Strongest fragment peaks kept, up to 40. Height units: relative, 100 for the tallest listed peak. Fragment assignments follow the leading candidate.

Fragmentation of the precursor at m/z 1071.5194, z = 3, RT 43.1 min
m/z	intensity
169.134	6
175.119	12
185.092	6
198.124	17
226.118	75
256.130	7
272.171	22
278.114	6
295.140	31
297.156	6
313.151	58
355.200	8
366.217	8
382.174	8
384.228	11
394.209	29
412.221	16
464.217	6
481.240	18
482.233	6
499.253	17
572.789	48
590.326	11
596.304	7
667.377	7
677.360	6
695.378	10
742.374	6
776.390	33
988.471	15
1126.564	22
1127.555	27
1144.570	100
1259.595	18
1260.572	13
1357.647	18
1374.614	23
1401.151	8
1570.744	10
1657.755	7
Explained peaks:
y1+	175.12
internal SP	185.09
a2+	198.12
b2+	226.12
internal PSA	256.13
b3-H2O+	295.14
b3+	313.15
internal VPSA	355.20
b4-H2O+	394.21
b4+	412.22
b5-H2O+	481.24
b5+	499.25
y10++	572.79
y5+	590.33
b6+	596.30
a7+	667.38
b7-H2O+	677.36
b7+	695.38
y7+	776.39
y10-H2O+	1126.56
y10+	1144.57
y11+	1259.60
y27++	1357.65
Match: PQSVSPVPSAVSSAAASQTSNDPRDGESQVTR (probable)
Formula: C130H214N42O53
Calculated mass: 3211.5341 Da
Precursor mass error: +0.7 ppm
Cleavages seen: 11 of 31
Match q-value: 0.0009
Precursor neutral mass: 3211.536 Da
Order taken from the database: P1-Q2, P8-N21, P23-D25, G26-E27, S28-T31

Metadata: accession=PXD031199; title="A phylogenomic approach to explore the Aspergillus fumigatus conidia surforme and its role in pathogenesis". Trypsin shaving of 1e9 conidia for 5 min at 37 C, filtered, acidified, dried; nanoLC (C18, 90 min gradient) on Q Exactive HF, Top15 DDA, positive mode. Recorded for this sample: material: conidial surface peptides (trypsin shaving); medium: potato dextrose agar. Proteins were proteolysed with trypsin. Tandem mass spectra were obtained on Q Exactive HF.